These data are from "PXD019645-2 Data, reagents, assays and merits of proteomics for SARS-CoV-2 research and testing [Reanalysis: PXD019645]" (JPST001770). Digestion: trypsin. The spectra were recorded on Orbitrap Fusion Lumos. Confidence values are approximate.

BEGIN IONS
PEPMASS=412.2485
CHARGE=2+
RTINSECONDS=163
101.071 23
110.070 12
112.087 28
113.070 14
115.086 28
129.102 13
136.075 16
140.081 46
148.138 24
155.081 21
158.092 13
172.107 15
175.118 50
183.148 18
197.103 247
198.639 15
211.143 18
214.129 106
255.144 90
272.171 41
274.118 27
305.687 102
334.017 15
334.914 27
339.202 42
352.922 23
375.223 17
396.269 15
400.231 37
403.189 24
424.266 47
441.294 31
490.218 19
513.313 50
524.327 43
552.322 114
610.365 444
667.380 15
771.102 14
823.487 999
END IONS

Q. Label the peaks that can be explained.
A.
m/z 175.12: y1 +R
m/z 272.17: y2 +P
m/z 400.23: y3 +Q
m/z 513.31: y4 +L
m/z 610.37: y5 +P
m/z 305.69: y5++
m/z 214.13: b2 +GR
m/z 424.27: b4 +PL
m/z 552.32: b5 +Q
m/z 158.09: y1-NH3
m/z 255.14: y2-NH3
m/z 375.22: y6-NH3++
m/z 197.10: b2-NH3
m/z 396.27: a4
m/z 524.33: a5
m/z 823.49: parent
m/z 183.15: internal-PL-CO
m/z 211.14: internal-PL
m/z 339.20: internal-PLQ
m/z 101.07: immonium Q
m/z 112.09: immonium R-NH3

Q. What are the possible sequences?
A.
* GRPLQPR, probability 0.99

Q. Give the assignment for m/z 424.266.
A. Peak at m/z 424.266, assigned b4: the first 4 residues (GRPL), charge 1+.

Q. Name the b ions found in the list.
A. b2, b4 and b5.

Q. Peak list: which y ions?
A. y1, y2, y3, y4 and y5.